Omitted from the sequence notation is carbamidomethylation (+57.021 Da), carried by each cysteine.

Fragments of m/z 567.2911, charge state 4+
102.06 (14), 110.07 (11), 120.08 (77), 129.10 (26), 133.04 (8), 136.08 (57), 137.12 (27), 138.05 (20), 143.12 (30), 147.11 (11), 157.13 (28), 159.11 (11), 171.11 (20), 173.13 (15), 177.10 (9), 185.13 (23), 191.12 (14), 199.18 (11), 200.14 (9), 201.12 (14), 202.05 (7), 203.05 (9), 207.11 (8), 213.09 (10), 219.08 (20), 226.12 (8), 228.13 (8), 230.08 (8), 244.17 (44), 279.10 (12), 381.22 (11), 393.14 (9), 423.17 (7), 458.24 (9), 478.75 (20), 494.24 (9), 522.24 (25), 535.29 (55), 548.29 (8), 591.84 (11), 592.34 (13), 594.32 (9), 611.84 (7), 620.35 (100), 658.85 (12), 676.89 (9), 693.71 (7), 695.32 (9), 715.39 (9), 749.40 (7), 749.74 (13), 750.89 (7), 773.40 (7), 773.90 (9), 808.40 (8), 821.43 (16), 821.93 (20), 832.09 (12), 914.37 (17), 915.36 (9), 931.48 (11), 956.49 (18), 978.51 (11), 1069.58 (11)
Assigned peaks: 620.35 is y11(2+) | 120.08 is immonium F | 136.08 is immonium Y | 535.29 is y9(2+) | 244.17 is y2 | 143.12 is internal-IG-CO | 129.10 is y1-H2O | 522.24 is b5 | 219.08 is b2 | 478.75 is y8(2+) | 171.11 is internal-IG | 956.49 is y8 | 914.37 is b8 | 191.12 is y3(2+) | 102.06 is immonium E | 279.10 is internal-YD | 110.07 is immonium H | 591.84 is y10(2+) | 1069.58 is y9 | 381.22 is y3 | 147.11 is y1 | 393.14 is internal-YDN | 458.24 is b5-CH4SO | 200.14 is internal-NI-CO | 494.24 is a5 | 676.89 is y12(2+) | 228.13 is internal-NI | 230.08 is internal-DN | 611.84 is y11-NH3(2+) | 423.17 is b4
ID: AM[Oxidation]FGVYDNIGILGNFEKHPK (confidence 0.99)
Modifications: oxidation on M2
Mass error: +4.4 ppm
Cleavages seen: 11 of 19
Species: Homo sapiens
Precursor neutral mass: 2265.135 Da

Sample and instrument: Organism of origin: Homo sapiens. Recorded for this sample: material: prostate tissue (FFPE radical prostatectomy); extract: whole cell protein extract, SAX fractionated; method: Super-SILAC spike-in reference, Q Exactive. Protein digestion was performed with trypsin. MS/MS fragmentation: HCD.